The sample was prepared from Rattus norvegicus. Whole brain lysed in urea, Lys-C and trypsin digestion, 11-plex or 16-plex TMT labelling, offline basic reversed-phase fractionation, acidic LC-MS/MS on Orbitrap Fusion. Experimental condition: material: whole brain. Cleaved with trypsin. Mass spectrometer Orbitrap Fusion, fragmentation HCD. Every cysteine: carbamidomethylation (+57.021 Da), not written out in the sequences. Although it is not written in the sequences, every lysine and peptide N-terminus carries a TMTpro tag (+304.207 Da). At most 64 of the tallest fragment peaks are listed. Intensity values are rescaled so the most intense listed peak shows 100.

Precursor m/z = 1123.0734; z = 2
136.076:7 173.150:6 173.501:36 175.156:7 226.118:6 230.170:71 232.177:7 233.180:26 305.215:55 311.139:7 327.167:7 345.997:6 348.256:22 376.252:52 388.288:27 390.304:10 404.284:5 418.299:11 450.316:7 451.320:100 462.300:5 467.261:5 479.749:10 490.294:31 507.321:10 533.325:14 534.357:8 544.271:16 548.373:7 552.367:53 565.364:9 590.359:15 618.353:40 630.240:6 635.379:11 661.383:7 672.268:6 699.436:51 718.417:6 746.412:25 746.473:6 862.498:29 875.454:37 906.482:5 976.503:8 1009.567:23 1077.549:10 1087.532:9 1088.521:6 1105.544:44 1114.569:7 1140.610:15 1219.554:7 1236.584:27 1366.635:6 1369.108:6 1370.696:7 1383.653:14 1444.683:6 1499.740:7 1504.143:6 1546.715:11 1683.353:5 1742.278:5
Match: ANQQETEMFYFTK (secure, 99%)
Chemical formula: C89[13C]14H155N19[15N]4O30S
Calculated monoisotopic mass: 2244.1382 Da
Intensity explained: 67%
Backbone bonds with an ion: 12 of 12
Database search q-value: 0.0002
Observed mass: 2244.132 Da
Stretches of unproven order: none
Assignments: 136.08: immonium Y | 305.22: cleaved tag | 311.14: internal FY | 348.26: a1 | 376.25: b1 | 451.32: y1 | 462.30: a2 | 490.29: b2 | 534.36: y2-H2O | 552.37: y2 | 590.36: a3 | 618.35: b3 | 699.44: y3 | 718.42: a4 | 746.41: b4 | 862.50: y4 | 875.45: b5 | 976.50: b6 | 1009.57: y5 | 1077.55: a7 | 1087.53: b7-H2O | 1088.52: b7-NH3 | 1105.54: b7 | 1114.57: precursor-NH3(2+) | 1140.61: y6 | 1219.55: b8-NH3 | 1236.58: b8 | 1366.64: b9-NH3 | 1370.70: y8 | 1383.65: b9 | 1499.74: y9 | 1546.72: b10